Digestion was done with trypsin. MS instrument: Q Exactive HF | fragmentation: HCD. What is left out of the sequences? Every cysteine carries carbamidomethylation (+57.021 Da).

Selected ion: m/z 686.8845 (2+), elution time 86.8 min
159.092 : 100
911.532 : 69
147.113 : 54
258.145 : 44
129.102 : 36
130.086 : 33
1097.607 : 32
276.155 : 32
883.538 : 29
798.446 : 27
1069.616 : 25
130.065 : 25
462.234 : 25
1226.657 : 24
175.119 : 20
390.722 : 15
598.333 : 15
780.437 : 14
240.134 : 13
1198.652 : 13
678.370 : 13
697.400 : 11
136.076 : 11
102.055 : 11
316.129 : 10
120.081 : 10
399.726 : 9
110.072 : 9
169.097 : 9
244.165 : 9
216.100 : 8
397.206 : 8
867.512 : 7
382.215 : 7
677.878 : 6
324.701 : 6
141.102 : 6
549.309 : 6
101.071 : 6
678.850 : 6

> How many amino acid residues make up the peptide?
The peptide is 11 residues long.

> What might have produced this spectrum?
1) RIQAEVTLWEK (prob. 0.99)

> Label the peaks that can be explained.
159.09: immonium W, 911.53: b8, 147.11: y1, 258.15: y2-H2O, 129.10: y1-H2O, 130.09: y1-NH3, 1097.61: b9, 276.16: y2, 883.54: a8, 798.45: b7, 1069.62: a9, 462.23: y3, 1226.66: b10, 390.72: b7-H2O^2, 598.33: b5, 780.44: b7-H2O, 1198.65: y10-H2O, 678.37: precursor-NH3^2, 697.40: b6, 102.06: immonium E, 316.13: internal WE, 399.73: b7^2, 677.88: precursor-H2O^2, 549.31: b9^2, 101.07: immonium Q

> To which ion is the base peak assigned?
The peak at m/z 159.092 is immonium W: the immonium ion of tryptophan.